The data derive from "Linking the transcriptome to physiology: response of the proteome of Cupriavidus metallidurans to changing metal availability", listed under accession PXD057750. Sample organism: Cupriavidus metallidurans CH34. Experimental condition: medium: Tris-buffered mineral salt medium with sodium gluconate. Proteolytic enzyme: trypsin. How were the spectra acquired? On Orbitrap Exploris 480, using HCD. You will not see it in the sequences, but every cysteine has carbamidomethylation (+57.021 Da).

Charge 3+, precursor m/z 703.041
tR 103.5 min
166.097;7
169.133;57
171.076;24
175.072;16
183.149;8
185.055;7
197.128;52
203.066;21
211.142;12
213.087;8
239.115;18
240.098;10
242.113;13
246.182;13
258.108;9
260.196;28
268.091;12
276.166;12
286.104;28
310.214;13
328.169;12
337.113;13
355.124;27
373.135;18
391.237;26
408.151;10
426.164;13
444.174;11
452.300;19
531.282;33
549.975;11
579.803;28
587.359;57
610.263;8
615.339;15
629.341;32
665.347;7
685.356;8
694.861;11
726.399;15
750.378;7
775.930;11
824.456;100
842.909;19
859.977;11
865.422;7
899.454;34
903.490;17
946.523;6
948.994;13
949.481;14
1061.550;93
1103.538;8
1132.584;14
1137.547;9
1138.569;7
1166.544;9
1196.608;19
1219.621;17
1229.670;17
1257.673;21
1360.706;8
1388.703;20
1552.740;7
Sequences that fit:
* IPVIADEYVDREFGTGVVK (good)
PTMs: none | Molecular formula: C96H151N23O30 | Intensity explained: 10% | Protein match: Valine--tRNA ligase (valS, Q1LK19) | Protein's organism: Cupriavidus metallidurans | Stretches of unproven order: A5-E7, Y8-V17, V18-K19
Peak identities:
166.097;7 = ?
169.133;57 = ?
171.076;24 = ?
175.072;16 = ?
183.149;8 = a2
185.055;7 = ?
197.128;52 = ?
203.066;21 = ?
211.142;12 = b2
213.087;8 = ?
239.115;18 = ?
240.098;10 = ?
242.113;13 = ?
246.182;13 = y2
258.108;9 = ?
260.196;28 = ?
268.091;12 = ?
276.166;12 = ?
286.104;28 = ?
310.214;13 = b3
328.169;12 = ?
337.113;13 = ?
355.124;27 = ?
373.135;18 = ?
391.237;26 = ?
408.151;10 = ?
426.164;13 = ?
444.174;11 = ?
452.300;19 = ?
531.282;33 = ?
549.975;11 = ?
579.803;28 = ?
587.359;57 = ?
610.263;8 = ?
615.339;15 = ?
629.341;32 = ?
665.347;7 = y18^3
685.356;8 = y12^2
694.861;11 = ?
726.399;15 = ?
750.378;7 = ?
775.930;11 = ?
824.456;100 = ?
842.909;19 = y15^2
859.977;11 = ?
865.422;7 = ?
899.454;34 = y16^2
903.490;17 = ?
946.523;6 = ?
948.994;13 = y17^2
949.481;14 = ?
1061.550;93 = ?
1103.538;8 = ?
1132.584;14 = ?
1137.547;9 = ?
1138.569;7 = ?
1166.544;9 = ?
1196.608;19 = ?
1219.621;17 = ?
1229.670;17 = ?
1257.673;21 = ?
1360.706;8 = ?
1388.703;20 = ?
1552.740;7 = ?